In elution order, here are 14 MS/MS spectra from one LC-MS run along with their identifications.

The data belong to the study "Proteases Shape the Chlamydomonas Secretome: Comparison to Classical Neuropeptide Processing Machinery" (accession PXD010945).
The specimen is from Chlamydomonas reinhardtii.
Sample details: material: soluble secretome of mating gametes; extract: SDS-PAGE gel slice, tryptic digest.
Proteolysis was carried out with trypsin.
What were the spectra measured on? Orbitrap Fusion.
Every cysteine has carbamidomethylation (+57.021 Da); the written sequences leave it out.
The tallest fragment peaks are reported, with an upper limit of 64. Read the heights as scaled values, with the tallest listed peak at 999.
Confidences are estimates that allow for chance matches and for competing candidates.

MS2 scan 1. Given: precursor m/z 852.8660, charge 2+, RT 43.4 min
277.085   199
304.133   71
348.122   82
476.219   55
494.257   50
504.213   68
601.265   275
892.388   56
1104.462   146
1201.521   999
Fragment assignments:
ion	m/z
y(11)	1201.521
b(6)	601.265
int. M(+15.99)E	277.085
y(10)	1104.462
int. M(+15.99)EA	348.122
b(3)	304.133
b(5)	504.213
y(8)	892.388
a(5)	476.219
Possible sequences:
1. GVM(+15.99)EAPPDESDEEGVK (0.90)
Precursor mass error: -1.3 ppm
Intensity explained: 97%
Source protein: Scaffold protein Nfu/NifU N-terminal domain-containing protein (CHLRE_12g504150v5, A0A2K3D318)
Location: 247-262
Species: Chlamydomonas reinhardtii

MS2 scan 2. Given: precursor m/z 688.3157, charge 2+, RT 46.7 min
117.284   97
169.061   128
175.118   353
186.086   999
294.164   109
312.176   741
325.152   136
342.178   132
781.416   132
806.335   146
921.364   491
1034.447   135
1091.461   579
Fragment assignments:
ion	m/z
b(2)	186.086
y(2)	312.176
y(9)	1091.461
y(7)	921.364
y(1)	175.118
y(6)	806.335
b(4)-NH3	325.152
y(8)	1034.447
b(4)	342.178
b(2)-NH3	169.061
y(2)-H2O	294.164
Possible sequences:
1. ANVGIDTYDDHR (0.99)
Precursor mass error: +0.3 ppm
Intensity explained: 95%
Source protein: 3-phosphoshikimate 1-carboxyvinyltransferase (CHLRE_03g181300v5, A8JH48)
Location: 461-472
Species: Chlamydomonas reinhardtii

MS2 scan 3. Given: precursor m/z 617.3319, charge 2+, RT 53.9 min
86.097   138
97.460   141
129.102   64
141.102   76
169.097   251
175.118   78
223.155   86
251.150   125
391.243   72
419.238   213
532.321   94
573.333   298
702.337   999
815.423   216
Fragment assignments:
ion	m/z
y(6)	702.337
b(2)	169.097
y(7)	815.423
b(4)	419.238
L/I immonium	86.097
int. LH	251.150
b(5)	532.321
int. LH-CO	223.155
y(1)	175.118
a(2)	141.102
a(4)	391.243
Possible sequences:
1. APLHIPATEER (0.90)
Precursor mass error: -1.7 ppm
Intensity explained: 82%
Source protein: Bifunctional lysine-specific demethylase and histidyl-hydroxylase (CHLRE_07g356600v5, A0A2K3DLP9)
Location: 78-88
Species: Chlamydomonas reinhardtii

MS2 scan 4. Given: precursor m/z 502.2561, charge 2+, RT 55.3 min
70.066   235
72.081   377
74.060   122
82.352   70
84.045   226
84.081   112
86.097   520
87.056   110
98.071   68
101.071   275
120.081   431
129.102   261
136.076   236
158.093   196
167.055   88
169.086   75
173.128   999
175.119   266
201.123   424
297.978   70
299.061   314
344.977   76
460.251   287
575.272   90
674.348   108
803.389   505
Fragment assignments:
ion	m/z
a(2)	173.128
L/I immonium	86.097
y(7)	803.389
b(2)	201.123
V immonium	72.081
y(4)	460.251
y(1)	175.119
E-H2O immonium	84.045
y(1)-NH3	158.093
a(1)	74.060
y(6)	674.348
y(5)	575.272
Possible sequences:
1. TVEVDLGDR (0.99)
Precursor mass error: -0.5 ppm
Intensity explained: 63%
Source protein: 3-dehydroquinate synthase, chloroplastic (CHLRE_08g368950v5, A8J463)
Location: 106-114
Species: Chlamydomonas reinhardtii

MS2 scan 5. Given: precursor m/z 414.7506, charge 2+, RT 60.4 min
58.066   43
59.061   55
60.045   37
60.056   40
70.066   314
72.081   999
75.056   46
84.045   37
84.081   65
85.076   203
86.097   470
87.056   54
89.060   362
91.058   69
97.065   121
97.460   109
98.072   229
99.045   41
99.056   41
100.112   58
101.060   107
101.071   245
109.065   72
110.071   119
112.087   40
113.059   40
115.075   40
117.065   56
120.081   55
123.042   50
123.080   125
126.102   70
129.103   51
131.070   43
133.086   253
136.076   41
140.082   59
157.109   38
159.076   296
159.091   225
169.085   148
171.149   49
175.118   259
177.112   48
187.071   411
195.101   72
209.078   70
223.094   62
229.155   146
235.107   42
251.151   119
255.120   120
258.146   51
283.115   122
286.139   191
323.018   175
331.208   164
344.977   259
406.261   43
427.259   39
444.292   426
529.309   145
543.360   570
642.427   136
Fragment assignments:
ion	m/z
V immonium	72.081
y(5)	543.360
L/I immonium	86.097
y(4)	444.292
b(2)	187.071
a(2)	159.076
y(1)	175.118
b(3)	286.139
y(3)	331.208
y(6)	642.427
a(3)	258.146
R-NH3 immonium	112.087
y(1)-H2O	157.109
Possible sequences:
1. DAVVLGVR (0.98)
Precursor mass error: +0.2 ppm
Intensity explained: 44%
Source protein: Pherophorin domain-containing protein (CHLRE_06g263700v5, A0A2K3DMU5)
Location: 192-199
Species: Chlamydomonas reinhardtii

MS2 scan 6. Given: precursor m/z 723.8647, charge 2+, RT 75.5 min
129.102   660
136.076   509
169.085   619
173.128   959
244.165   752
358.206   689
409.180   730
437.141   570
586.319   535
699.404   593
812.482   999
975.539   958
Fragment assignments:
ion	m/z
y(7)	812.482
y(8)	975.539
y(2)	244.165
y(3)	358.206
y(1)-H2O	129.102
y(6)	699.404
y(5)	586.319
Y immonium	136.076
Possible sequences:
1. GNDGGAYIIEVNPK (0.90)
Precursor mass error: -0.1 ppm
Intensity explained: 66%
Source protein: PDZ domain-containing protein (CHLRE_01g031100v5, A0A2K3E6S5)
Location: 88-101
Species: Chlamydomonas reinhardtii

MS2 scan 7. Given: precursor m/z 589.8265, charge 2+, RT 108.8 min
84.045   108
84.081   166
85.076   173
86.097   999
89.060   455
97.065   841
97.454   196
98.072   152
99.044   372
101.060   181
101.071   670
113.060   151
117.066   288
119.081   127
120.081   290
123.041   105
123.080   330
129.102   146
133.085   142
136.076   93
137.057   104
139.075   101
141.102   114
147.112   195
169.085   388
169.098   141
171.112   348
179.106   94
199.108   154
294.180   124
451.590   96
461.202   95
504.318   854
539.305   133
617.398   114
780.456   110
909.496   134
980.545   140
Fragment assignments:
ion	m/z
L/I immonium	86.097
y(4)	504.318
a(2)	171.112
F immonium	120.081
y(1)	147.112
K-NH3 immonium	84.081
b(2)	199.108
y(1)-H2O	129.102
y(8)	980.545
y(7)	909.496
y(9)++	539.305
y(2)	294.180
y(5)	617.398
y(6)	780.456
E-H2O immonium	84.045
int. PAEY	461.202
Y immonium	136.076
Possible sequences:
1. TPAEYLPLFK (0.99)
Precursor mass error: +0.1 ppm
Intensity explained: 45%
Source protein: Translation initiation factor eIF2B subunit epsilon (CHLRE_12g502200v5, A0A2K3D371)
Location: 684-693
Species: Chlamydomonas reinhardtii

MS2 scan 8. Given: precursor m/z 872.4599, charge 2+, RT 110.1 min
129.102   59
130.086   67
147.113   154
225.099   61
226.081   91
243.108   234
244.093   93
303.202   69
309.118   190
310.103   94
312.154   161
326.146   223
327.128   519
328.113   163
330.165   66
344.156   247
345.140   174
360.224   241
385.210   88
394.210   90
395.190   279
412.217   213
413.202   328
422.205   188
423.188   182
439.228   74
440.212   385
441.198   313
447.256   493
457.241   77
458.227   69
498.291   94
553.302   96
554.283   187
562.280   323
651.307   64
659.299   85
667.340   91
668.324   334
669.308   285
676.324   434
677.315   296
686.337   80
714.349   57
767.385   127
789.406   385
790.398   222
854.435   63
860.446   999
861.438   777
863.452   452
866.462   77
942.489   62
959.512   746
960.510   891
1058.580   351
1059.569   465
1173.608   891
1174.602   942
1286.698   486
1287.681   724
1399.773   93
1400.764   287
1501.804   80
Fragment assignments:
ion	m/z
y(11) 13C	1174.602
y(11)	1173.608
y(8)	960.510
y(7)	861.438
b(3)-H2O	327.128
y(12)	1286.698
parent-H2O++	863.452
b(4)-H2O	440.212
b(4)-NH3	441.198
y(6)	790.398
b(5)-NH3	554.283
b(3)	345.140
b(3)-NH3	328.113
int. SEL-H2O	312.154
b(8)-NH3	767.385
b(5)-H2O	553.302
y(13)	1399.773
b(9)-NH3	866.462
b(4)	458.227
int. SEL	330.165
y(8)-H2O	942.489
Possible sequences:
1. QSELLAAAVAAECVRR (0.90)
Precursor mass error: -2.6 ppm
Intensity explained: 42%

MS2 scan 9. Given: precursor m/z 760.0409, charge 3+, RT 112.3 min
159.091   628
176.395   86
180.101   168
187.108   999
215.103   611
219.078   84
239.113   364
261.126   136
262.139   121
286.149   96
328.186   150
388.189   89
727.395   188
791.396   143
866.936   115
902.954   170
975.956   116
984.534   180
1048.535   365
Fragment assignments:
ion	m/z
a(2)	187.108
b(2)	215.103
y(10)	1048.535
y(7)-CH4SO	727.395
y(10)-CH4SO	984.534
b(3)	328.186
y(7)	791.396
int. LM(+15.99)	261.126
y(2)	262.139
y(16)++	866.936
int. M(+15.99)A	219.078
Possible sequences:
1. DVLM(+15.99)ATAFDHIGSLPM(+15.99)ATIDK (0.90)
Precursor mass error: -0.5 ppm
Intensity explained: 64%

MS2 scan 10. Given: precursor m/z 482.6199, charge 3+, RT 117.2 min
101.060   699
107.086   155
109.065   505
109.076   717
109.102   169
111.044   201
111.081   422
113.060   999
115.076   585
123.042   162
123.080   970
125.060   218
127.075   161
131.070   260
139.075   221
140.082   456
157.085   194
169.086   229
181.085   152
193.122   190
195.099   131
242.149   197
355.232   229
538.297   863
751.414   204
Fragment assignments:
ion	m/z
y(4)	538.297
b(3)	355.232
y(7)	751.414
b(2)	242.149
Possible sequences:
1. IQLLNLGGVYTVR (0.90)
Precursor mass error: -1.6 ppm
Intensity explained: 16%

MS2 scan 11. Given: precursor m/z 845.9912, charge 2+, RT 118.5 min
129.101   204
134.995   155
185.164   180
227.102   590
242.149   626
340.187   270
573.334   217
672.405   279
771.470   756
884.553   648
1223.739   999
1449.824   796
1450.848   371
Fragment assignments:
ion	m/z
y(11)	1223.739
y(13)	1449.824
y(7)	771.470
y(8)	884.553
b(2)	242.149
int. PE	227.102
y(6)	672.405
int. PEL	340.187
y(5)	573.334
Possible sequences:
1. LQPEPELLVVSPLTR (0.90)
Precursor mass error: +0.8 ppm
Intensity explained: 85%
Source protein: Uncharacterized protein (CHLRE_02g086500v5, A0A2K3E0Y7)
Location: 105-119
Species: Chlamydomonas reinhardtii

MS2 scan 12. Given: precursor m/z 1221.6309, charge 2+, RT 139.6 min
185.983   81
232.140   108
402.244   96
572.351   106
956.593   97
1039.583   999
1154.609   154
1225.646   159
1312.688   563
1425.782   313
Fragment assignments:
ion	m/z
y(10)	1039.583
y(13)	1312.688
y(14)	1425.782
y(12)	1225.646
y(11)	1154.609
y(2)	232.140
y(6)	572.351
y(4)	402.244
Possible sequences:
1. AGVATEM(+15.99)LDLLSADPQEIVAAVGR (0.90)
Precursor mass error: +0.0 ppm
Intensity explained: 93%
Source protein: Flavodoxin-like domain-containing protein (CHLRE_16g691800v5, A0A2K3CSH6)
Location: 351-374
Species: Chlamydomonas reinhardtii

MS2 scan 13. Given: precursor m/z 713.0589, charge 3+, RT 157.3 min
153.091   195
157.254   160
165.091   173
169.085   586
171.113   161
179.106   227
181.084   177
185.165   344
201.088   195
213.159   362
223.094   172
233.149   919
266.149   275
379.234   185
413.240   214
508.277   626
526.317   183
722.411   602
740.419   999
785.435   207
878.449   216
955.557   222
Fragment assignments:
ion	m/z
y(7)	740.419
y(2)	233.149
int. PPALE	508.277
y(7)-H2O	722.411
b(2)	213.159
a(2)	185.165
int. PPA	266.149
b(10)	955.557
b(4)	413.240
b(8)	785.435
int. EA	201.088
int. PPAL	379.234
b(5)	526.317
int. LG	171.113
Possible sequences:
1. LVEALSTALGLAEEPPALETL (0.90)
Precursor mass error: -0.8 ppm
Intensity explained: 74%
Source protein: JmjC domain-containing protein (CHLRE_03g175750v5, A0A2K3DXE4)
Location: 483-503
Species: Chlamydomonas reinhardtii

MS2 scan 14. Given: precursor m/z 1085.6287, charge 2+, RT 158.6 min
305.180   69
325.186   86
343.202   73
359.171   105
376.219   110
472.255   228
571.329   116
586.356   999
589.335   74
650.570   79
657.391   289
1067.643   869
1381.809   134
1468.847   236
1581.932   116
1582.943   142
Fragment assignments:
ion	m/z
y(6)	586.356
y(11)	1067.643
y(7)	657.391
y(16)	1468.847
b(5)-H2O	472.255
y(17) 13C	1582.943
y(15)	1381.809
b(6)-H2O	571.329
y(17)	1581.932
y(4)	376.219
b(4)-H2O	359.171
b(6)	589.335
y(3)	305.180
Possible sequences:
1. GAFTLVLSGGSLPSLLAPLAASK (0.90)
Precursor mass error: +0.9 ppm
Intensity explained: 94%
Source protein: 6-phosphogluconolactonase (CHLRE_01g034400v5, A0A2K3E6Y0)
Location: 142-164
Species: Chlamydomonas reinhardtii